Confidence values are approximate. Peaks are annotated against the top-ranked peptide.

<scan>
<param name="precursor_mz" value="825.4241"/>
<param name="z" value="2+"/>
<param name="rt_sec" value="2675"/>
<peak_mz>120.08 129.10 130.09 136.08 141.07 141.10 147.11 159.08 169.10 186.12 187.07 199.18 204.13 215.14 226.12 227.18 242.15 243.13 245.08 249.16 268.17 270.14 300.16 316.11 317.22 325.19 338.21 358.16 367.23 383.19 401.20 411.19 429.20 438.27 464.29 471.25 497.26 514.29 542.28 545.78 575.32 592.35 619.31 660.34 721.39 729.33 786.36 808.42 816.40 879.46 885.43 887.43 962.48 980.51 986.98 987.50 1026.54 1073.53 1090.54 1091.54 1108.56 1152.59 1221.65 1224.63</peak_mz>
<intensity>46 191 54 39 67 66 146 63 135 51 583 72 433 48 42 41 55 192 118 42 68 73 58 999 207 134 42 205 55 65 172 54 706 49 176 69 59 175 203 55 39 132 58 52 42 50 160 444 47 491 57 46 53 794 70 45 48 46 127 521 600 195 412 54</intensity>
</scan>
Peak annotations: y1+ +K (147.11), y2+ +G (204.13), y3+ +L (317.22), y4+ +F (464.29), y5+ +Q (592.35), y6+ +E (721.39), y7+ +S (808.42), y8+ +A (879.46), y9+ +T (980.51), y10+ +Q (1108.56), y11+ +L (1221.65), b2+ +AD (187.07), b3+ +E (316.11), b4+ +L (429.20), b5+ +L (542.28), y1-H2O+ (129.10), y1-NH3+ (130.09), y2-H2O+ (186.12), y5-NH3+ (575.32), y10-H2O+ (1090.54), y10-NH3+ (1091.54), y10-H2O++ (545.78), b4-H2O+ (411.19), a2+ (159.08), a4+ (401.20), a5+ (514.29), internal-LL-CO (199.18), internal-EL-CO (215.14), internal-LL (227.18), internal-LQ (242.15), internal-EL (243.13), internal-DE (245.08), internal-DEL (358.16), internal-DELL (471.25), imm F (120.08)
Rank 1: ADELLQTASEQFLGK [secure, 99%]
Mass error: +1.7 ppm
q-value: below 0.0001
Taxon: Nezara viridula
Stretches of unproven order: A1-D2

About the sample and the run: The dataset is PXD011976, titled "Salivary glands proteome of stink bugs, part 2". The sample under study is from Nezara viridula. Salivary gland proteomes of two phytophagous stink bugs, the invasive brown marmorated stink bug and the native southern green stink bug, were characterised by LC-MS/MS to compare salivary protein functions relevant to plant-insect interactions. This part of the dataset holds the southern green stink bug sample. The sample: material: salivary glands; sex and stage: mature female; extract: soluble protein extract, trypsin digest. Proteolytic enzyme: trypsin. MS used: Q Exactive Plus.